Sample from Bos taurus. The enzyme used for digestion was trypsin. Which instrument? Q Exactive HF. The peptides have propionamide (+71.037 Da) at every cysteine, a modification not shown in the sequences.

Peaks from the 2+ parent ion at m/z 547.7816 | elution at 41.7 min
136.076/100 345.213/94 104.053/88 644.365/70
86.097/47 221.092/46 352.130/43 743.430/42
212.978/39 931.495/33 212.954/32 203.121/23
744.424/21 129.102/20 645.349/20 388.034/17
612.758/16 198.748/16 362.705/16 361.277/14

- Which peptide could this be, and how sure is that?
  YGMVGLEPTK [99%]

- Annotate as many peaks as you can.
  345.21 (y3 +PTK), 644.37 (y6 +GLE), 743.43 (y7 +V), 931.50 (y9 +GM), 221.09 (b2 +YG), 352.13 (b3 +M), 129.10 (y1-H2O), 86.10 (imm(L/I)), 104.05 (imm(M)), 136.08 (imm(Y))

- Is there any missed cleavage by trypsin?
  No missed sites.